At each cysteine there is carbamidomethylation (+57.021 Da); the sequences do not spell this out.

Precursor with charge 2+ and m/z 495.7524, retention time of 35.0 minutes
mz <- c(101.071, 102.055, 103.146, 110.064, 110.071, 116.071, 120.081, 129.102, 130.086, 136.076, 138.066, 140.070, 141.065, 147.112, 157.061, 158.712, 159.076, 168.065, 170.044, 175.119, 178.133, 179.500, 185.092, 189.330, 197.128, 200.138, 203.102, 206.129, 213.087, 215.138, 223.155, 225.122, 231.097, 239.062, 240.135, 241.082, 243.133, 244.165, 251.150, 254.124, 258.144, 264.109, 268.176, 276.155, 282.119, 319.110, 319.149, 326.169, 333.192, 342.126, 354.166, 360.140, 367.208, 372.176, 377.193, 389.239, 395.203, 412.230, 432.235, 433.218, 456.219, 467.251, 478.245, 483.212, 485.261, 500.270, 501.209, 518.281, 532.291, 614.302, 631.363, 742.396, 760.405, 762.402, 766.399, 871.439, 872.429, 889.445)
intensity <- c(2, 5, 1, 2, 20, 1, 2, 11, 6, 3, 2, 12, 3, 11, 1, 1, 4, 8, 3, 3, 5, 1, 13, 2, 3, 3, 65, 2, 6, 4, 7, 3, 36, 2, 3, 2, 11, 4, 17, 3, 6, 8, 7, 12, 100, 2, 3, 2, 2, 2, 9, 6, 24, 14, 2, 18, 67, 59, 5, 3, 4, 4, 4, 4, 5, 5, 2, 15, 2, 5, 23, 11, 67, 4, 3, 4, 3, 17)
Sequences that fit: {"TEELELEK": "tentative", "TEELEIEK": "tentative"}
Annotation (first sequence): 147.112 -> y(1), 276.155 -> y(2), 389.239 -> y(3), 518.281 -> y(4), 631.363 -> y(5), 760.405 -> y(6), 889.445 -> y(7), 231.097 -> b(2), 360.140 -> b(3), 129.102 -> y(1)-H2O, 130.086 -> y(1)-NH3, 258.144 -> y(2)-H2O, 500.270 -> y(4)-H2O, 742.396 -> y(6)-H2O, 871.439 -> y(7)-H2O, 872.429 -> y(7)-NH3, 213.087 -> b(2)-H2O, 342.126 -> b(3)-H2O, 203.102 -> a(2), 354.166 -> int(EEL-H2O), 372.176 -> int(EEL), 485.261 -> int(ELEL), 102.055 -> imm. E

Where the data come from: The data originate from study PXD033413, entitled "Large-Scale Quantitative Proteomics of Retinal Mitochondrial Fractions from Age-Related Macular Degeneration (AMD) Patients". The biological material was derived from Homo sapiens. Cleavage enzyme: trypsin. The instrument in this experiment was Orbitrap Fusion Lumos.